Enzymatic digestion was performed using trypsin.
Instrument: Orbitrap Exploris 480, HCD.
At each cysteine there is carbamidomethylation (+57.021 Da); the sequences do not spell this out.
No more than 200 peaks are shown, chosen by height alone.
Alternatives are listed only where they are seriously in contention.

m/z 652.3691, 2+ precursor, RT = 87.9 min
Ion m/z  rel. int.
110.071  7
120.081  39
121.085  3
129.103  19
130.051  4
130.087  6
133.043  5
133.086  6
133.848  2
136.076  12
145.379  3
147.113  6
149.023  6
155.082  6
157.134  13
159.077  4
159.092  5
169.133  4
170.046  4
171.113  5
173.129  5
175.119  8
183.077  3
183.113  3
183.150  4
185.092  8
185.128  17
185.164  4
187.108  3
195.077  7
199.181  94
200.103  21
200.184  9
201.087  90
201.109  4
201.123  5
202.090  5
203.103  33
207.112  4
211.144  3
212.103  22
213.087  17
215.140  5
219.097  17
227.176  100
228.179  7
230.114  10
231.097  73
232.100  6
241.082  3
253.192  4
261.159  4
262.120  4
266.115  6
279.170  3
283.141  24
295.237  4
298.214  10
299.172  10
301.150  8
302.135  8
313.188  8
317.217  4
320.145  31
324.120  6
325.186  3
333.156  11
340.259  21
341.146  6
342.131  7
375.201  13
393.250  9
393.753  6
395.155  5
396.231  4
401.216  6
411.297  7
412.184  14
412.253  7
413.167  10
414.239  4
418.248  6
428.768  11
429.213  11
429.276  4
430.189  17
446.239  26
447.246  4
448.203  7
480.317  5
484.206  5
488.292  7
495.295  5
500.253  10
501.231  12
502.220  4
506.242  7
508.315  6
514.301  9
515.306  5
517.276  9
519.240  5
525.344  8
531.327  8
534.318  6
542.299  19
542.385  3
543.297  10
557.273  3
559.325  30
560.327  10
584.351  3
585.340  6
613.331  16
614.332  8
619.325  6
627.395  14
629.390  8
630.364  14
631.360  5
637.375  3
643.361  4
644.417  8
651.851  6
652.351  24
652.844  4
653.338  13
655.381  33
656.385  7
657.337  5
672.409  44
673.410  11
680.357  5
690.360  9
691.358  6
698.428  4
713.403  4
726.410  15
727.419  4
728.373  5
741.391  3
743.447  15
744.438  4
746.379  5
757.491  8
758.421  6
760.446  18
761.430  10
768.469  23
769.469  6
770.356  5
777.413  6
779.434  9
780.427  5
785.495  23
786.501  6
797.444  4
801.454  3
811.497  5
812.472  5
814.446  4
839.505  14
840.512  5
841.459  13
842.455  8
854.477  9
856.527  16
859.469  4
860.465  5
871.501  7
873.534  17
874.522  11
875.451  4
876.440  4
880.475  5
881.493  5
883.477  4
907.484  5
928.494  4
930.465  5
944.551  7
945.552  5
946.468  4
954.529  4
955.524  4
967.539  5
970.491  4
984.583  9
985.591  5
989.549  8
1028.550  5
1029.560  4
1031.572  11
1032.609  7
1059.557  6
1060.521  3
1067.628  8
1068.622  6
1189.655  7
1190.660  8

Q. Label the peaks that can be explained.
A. y2 219.097, y3 320.145, y4 448.203, y5 519.240, b2 227.176, b3 340.259, b4 411.297, b5 525.344, b6 672.409, b7 785.495, b8 856.527, b9 984.583, y2-H2O 201.087, y3-H2O 302.135, y4-H2O 430.189, y5-H2O 501.231, y5-NH3 502.220, y9-H2O 946.468, y10-H2O 1059.557, y10-NH3 1060.521, b5-NH3 508.315, b6-NH3 655.381, b7-NH3 768.469, b8-NH3 839.505, b10-H2O 1067.628, a2 199.181, a6 644.417, precursor-H2O++ 643.361, int LA-CO 157.134, int LA 185.128, int AQ 200.103, int TE-CO 203.103, int QT-H2O 212.103, int TE-H2O 213.087, int QT 230.114, int TE 231.097, int FL 261.159, int NF 262.120, int AQT-H2O 283.141, int LLA 298.214, int LAN 299.172, int AQT 301.150, int LAQ 313.188, int ANF 333.156, int NFL 375.201, int LLAN 412.253, int LANF 446.239, imm(F) 120.081, imm(F) isotope 121.085, a2 isotope 200.184, y2-H2O isotope 202.090, b2 isotope 228.179, int TE isotope 232.100, int LANF isotope 447.246, b6-NH3 isotope 656.385, b6 isotope 673.410, b7-NH3 isotope 769.469, b7 isotope 786.501, b8-NH3 isotope 840.512, b9 isotope 985.591, b10-H2O isotope 1068.622

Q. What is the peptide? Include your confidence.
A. ILLANFLAQTEA
Probability correct: 99%

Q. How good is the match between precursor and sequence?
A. Against the calculated m/z of 652.3665, the error is +4.1 ppm.

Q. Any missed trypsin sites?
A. No missed cleavages.